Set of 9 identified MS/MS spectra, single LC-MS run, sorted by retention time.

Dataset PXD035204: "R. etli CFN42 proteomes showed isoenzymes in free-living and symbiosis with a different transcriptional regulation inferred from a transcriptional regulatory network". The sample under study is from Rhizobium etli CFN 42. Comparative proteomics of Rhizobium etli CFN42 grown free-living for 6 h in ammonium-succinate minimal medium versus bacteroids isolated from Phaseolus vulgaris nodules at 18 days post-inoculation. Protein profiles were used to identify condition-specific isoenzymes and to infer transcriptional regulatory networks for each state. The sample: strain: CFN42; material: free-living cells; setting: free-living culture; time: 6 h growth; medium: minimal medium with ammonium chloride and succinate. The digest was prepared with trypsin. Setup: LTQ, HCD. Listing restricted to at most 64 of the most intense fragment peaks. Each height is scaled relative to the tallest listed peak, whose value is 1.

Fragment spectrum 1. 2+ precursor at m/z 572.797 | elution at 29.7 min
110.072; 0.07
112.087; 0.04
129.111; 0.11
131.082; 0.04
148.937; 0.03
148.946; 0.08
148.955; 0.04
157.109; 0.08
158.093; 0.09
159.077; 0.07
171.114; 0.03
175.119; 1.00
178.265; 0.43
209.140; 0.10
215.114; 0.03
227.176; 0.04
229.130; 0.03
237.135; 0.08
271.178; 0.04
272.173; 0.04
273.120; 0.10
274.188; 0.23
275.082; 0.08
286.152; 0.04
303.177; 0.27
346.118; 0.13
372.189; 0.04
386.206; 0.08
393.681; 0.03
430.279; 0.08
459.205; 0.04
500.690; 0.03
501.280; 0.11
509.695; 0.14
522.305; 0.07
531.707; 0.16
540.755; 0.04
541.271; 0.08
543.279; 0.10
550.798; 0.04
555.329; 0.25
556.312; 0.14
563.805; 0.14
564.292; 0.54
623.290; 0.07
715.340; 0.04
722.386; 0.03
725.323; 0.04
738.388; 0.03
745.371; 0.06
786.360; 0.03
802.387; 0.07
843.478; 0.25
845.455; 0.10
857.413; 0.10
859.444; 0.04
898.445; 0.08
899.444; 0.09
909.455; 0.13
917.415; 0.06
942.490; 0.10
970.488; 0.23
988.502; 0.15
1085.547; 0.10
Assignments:
y1+ +R	175.119
y4+ +YLA	522.305
y6+ +AE	722.386
y7+ +H	859.444
b2+ +RE	286.152
b5+ +HAE	623.290
b6+ +Y	786.360
b6++	393.681
b7+ +L	899.444
y1-H2O+	157.109
y1-NH3+	158.093
y2-NH3+	229.130
imm. H	110.072
imm. R-NH3	112.087
Best match: REHAEYLAR (confidence 0.99)

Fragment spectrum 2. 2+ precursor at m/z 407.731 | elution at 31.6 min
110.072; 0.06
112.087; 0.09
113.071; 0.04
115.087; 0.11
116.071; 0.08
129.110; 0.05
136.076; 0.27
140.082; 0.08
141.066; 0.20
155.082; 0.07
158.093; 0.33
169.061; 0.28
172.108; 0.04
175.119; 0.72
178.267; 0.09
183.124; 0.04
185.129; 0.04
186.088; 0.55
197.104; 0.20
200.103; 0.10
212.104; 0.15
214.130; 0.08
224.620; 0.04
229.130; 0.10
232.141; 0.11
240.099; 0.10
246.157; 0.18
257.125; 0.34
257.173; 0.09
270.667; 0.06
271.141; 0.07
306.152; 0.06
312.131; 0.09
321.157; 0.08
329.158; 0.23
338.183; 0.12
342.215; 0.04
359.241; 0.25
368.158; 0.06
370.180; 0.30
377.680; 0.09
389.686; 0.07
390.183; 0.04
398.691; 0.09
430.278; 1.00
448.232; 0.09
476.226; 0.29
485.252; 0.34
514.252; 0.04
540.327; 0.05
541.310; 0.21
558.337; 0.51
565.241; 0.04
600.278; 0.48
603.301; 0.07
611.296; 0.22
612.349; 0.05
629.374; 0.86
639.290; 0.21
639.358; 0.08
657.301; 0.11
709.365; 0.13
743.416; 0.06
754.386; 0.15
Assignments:
y1+ +R	175.119
y2+ +A	246.157
y3+ +L	359.241
y4+ +A	430.278
y5+ +Q	558.337
y6+ +A	629.374
y7+ +N	743.416
b2+ +AN	186.088
b3+ +A	257.125
y3-NH3+	342.215
y5-NH3+	541.310
y6-NH3+	612.349
b2-NH3+	169.061
b3-NH3+	240.099
b4-NH3+	368.158
a2+	158.093
a3+	229.130
int(AQ-CO)	172.108
int(AL)	185.129
int(AQ)	200.103
int(AQA)	271.141
imm. R-NH3	112.087
Best match: ANAQALAR (confidence 0.99)

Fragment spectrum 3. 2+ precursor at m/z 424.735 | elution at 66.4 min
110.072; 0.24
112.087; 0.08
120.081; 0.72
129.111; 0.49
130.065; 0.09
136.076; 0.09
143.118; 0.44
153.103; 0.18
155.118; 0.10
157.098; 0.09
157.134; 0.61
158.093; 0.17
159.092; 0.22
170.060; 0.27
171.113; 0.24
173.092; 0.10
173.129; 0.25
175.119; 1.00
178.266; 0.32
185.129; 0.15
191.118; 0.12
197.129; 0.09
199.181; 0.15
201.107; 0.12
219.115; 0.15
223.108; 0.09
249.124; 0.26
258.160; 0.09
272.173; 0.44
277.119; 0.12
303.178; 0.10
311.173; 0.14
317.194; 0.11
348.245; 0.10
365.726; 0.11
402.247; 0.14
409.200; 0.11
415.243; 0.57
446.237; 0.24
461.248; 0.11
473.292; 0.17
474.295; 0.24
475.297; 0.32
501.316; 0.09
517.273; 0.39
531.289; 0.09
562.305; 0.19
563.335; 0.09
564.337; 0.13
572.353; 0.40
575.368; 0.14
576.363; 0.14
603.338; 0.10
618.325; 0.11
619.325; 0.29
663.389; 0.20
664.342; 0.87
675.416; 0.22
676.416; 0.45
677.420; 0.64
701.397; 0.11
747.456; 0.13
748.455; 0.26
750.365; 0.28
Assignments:
y1+ +R	175.119
y3+ +LN	402.247
y4+ +V	501.316
y5+ +A	572.353
y6+ +E	701.397
b2+ +FE	277.119
y1-NH3+	158.093
a2+	249.124
imm. R-NH3	112.087
imm. F	120.081
Best match: FEAVLNR (confidence 0.90)

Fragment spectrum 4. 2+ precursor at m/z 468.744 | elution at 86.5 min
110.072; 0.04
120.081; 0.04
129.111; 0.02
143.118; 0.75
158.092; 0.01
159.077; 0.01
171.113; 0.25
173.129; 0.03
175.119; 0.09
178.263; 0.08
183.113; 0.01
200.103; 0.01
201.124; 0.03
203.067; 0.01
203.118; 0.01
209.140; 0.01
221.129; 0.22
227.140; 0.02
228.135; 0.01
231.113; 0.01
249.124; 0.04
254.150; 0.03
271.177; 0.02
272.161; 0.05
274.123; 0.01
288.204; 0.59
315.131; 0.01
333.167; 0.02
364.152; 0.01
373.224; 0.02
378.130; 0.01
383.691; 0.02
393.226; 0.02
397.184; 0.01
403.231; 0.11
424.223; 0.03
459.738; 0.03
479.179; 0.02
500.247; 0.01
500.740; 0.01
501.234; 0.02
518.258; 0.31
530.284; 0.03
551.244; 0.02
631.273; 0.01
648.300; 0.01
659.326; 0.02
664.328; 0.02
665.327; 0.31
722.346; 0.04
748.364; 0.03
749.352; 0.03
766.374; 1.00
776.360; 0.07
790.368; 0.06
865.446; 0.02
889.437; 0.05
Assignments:
y1+ +R	175.119
y2+ +L	288.204
y3+ +D	403.231
y4+ +D	518.258
y5+ +F	665.327
y5++	333.167
y6+ +T	766.374
y6++	383.691
y7+ +V	865.446
b2+ +AV	171.113
b3+ +T	272.161
y1-NH3+	158.092
y2-NH3+	271.177
y4-H2O+	500.247
y4-NH3+	501.234
y5-NH3+	648.300
y6-H2O+	748.364
y6-NH3+	749.352
y7-H2O++	424.223
b3-H2O+	254.150
b6-H2O+	631.273
a2+	143.118
precursor-H2O++	459.738
int(VT-CO)	173.129
int(VT-H2O)	183.113
int(VT)	201.124
int(TF-CO)	221.129
int(TF-H2O)	231.113
int(TF)	249.124
int(TFD)	364.152
int(FDD)	378.130
int(TFDD)	479.179
imm. F	120.081
Best match: AVTFDDLR (confidence 0.99)

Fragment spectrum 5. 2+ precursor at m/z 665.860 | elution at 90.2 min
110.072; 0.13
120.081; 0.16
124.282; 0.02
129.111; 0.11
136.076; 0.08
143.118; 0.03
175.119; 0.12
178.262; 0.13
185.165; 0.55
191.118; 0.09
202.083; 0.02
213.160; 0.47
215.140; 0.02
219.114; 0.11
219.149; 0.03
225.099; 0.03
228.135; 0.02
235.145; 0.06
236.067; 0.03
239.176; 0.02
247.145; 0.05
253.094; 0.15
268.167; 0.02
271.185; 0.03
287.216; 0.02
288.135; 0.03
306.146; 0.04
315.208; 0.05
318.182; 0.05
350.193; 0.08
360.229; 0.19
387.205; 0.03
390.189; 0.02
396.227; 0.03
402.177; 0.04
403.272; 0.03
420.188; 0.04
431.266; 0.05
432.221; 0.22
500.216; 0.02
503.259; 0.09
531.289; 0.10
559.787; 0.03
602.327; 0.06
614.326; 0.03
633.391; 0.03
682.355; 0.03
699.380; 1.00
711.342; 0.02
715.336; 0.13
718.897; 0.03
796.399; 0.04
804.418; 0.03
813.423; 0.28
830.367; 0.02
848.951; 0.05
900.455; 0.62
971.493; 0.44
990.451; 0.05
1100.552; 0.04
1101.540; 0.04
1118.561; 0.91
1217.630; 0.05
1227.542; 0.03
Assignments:
y1+ +R	175.119
y4+ +GAE	432.221
y5+ +V	531.289
y6+ +A	602.327
y7+ +P	699.380
y7++	350.193
y8+ +N	813.423
y9+ +S	900.455
y10+ +A	971.493
y11+ +F	1118.561
y11++	559.787
y12+ +V	1217.630
b2+ +IV	213.160
b3+ +F	360.229
b4+ +A	431.266
y7-NH3+	682.355
y8-NH3+	796.399
y11-H2O+	1100.552
y11-NH3+	1101.540
b6-H2O+	614.326
a2+	185.165
a4+	403.272
int(FA-CO)	191.118
int(SN)	202.083
int(FA)	219.114
int(VF-CO)	219.149
int(AVG)	228.135
int(VF)	247.145
int(PAV)	268.167
int(FAS-H2O)	288.135
int(FAS)	306.146
int(VFA)	318.182
int(PAVGA)	396.227
int(FASN)	420.188
imm. F	120.081
Best match: IVFASNPAVGAER (confidence 0.99)

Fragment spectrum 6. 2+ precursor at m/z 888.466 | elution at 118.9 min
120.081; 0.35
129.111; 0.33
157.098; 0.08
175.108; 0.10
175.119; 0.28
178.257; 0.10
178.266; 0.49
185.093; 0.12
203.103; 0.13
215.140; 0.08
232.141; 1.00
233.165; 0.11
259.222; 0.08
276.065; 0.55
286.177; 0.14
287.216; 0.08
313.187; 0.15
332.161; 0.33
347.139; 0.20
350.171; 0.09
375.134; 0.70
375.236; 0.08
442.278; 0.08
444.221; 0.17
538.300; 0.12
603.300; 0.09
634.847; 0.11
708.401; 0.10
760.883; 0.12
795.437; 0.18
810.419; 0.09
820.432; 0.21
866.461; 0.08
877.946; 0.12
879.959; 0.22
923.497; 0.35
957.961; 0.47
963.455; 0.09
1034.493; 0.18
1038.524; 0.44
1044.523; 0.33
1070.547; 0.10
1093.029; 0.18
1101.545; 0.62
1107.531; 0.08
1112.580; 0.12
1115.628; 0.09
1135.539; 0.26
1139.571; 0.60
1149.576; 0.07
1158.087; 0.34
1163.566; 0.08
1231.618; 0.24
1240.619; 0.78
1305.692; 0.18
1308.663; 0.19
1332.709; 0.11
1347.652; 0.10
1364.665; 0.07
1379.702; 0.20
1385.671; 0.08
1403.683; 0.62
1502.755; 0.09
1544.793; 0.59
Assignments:
y1+ +R	175.119
y2+ +G	232.141
y4+ +PD	444.221
y12+	1364.665
y14++ +GV	760.883
y15++ +V	810.419
b2+ +GV	157.098
b4+ +VG	313.187
b13+	1332.709
b15+ +PD	1544.793
y10-NH3+	1070.547
y12-NH3+	1347.652
y14-H2O+	1502.755
precursor-NH3++	879.959
Best match: GVVGVNYATAMLRPDGR (confidence 0.90)
Probably mixed in: C(+57.02)DVYTTDQSGLYSLR, 2+, precursor 889.41. Ions: b2+ 276.065, b3+ 375.134, y3+ 375.236, y4+ 538.300, y6+ 708.401, y7+ 795.437, y8+ 923.497, y9+ 1038.524, y10+ 1139.571, y11+ 1240.619, y12+ 1403.683

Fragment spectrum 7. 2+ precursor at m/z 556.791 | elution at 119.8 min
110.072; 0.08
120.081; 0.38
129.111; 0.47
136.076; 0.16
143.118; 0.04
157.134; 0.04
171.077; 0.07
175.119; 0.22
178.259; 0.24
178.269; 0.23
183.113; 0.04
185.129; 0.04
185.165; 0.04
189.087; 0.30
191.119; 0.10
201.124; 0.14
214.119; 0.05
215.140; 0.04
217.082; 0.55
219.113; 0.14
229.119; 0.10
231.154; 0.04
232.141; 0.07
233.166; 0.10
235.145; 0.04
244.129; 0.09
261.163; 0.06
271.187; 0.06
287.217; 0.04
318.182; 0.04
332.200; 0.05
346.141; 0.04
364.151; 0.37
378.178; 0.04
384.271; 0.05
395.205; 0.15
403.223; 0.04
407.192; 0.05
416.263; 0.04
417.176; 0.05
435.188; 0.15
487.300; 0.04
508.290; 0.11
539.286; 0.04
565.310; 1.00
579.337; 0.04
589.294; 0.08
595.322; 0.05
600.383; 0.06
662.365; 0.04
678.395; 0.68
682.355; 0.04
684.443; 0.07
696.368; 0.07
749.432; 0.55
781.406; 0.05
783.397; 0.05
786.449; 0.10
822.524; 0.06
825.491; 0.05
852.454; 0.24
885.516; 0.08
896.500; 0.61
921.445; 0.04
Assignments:
y1+ +R	175.119
y2+ +G	232.141
y3+ +Y	395.205
y4+ +L	508.290
y5+ +G	565.310
y6+ +L	678.395
y7+ +A	749.432
y8+ +F	896.500
b2+ +SE	217.082
b3+ +F	364.151
b4+ +A	435.188
y3-NH3+	378.178
b3-H2O+	346.141
b4-H2O+	417.176
a2+	189.087
a4+	407.192
int(AL-CO)	157.134
int(AL)	185.129
int(FA-CO)	191.119
int(FA)	219.113
int(FAL)	332.200
imm. F	120.081
imm. Y	136.076
Best match: SEFALGLYGR (confidence 0.99)

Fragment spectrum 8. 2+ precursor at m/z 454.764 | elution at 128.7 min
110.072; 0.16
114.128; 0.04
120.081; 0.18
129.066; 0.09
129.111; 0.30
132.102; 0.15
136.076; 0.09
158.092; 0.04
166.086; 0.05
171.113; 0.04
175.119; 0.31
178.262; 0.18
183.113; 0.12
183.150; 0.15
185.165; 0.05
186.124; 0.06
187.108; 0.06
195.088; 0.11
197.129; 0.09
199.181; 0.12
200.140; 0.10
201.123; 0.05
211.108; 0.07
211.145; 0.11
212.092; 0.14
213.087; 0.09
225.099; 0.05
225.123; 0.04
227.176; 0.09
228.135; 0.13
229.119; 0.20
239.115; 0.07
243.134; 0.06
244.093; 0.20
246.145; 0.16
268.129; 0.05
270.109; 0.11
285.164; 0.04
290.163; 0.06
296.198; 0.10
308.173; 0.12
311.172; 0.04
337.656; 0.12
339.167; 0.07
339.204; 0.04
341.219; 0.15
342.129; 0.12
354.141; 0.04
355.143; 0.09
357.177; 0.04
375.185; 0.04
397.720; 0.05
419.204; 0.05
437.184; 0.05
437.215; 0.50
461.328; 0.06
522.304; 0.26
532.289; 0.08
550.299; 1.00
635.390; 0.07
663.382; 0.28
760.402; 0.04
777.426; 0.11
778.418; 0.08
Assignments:
y1+ +I	132.102
y2+ +N	246.145
b2+ +HG	195.088
b3+ +I	308.173
b4+ +E	437.215
b5+ +I	550.299
b6+ +L	663.382
b7+ +N	777.426
y2-H2O+	228.135
y2-NH3+	229.119
y3-H2O+	341.219
b3-H2O+	290.163
b4-H2O+	419.204
b5-H2O+	532.289
b7-NH3+	760.402
a5+	522.304
a6+	635.390
imm. H	110.072
Best match: HGIEILNI (confidence 0.99)

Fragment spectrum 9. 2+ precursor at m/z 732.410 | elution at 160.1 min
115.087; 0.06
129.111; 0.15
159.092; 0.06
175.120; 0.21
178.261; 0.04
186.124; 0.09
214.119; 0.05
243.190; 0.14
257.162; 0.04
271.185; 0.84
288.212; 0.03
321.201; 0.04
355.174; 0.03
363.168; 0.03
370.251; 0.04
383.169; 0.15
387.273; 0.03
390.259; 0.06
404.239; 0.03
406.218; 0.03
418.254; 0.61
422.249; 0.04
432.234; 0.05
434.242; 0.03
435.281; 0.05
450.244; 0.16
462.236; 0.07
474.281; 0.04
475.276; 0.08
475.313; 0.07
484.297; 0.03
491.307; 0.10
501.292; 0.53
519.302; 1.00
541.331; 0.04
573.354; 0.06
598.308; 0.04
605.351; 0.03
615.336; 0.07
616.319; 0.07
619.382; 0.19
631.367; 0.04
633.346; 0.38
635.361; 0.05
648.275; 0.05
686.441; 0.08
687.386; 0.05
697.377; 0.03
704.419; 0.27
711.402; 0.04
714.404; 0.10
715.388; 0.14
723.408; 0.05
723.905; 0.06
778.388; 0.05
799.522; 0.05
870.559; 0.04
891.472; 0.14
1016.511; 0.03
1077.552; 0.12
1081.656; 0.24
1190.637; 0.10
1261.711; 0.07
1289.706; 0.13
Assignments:
y1+ +R	175.120
y3+ +LV	387.273
y4+ +W	573.354
y5+ +L	686.441
y6+ +I	799.522
y7+ +A	870.559
y9+ +PN	1081.656
y9++	541.331
y10++ +R	619.382
b3+ +(-17.03)-QDR	383.169
b7+	778.388
b8+ +L	891.472
b9+ +W	1077.552
b10+ +L	1190.637
b11+ +V	1289.706
y2-NH3+	257.162
y3-NH3+	370.251
y8-NH3++	484.297
b6-NH3+	648.275
a3+	355.174
a11+	1261.711
precursor-H2O++	723.408
precursor-NH3++	723.905
imm. W	159.092
Best match: (-17.03)-QDRPNAILWLVR (confidence 0.99)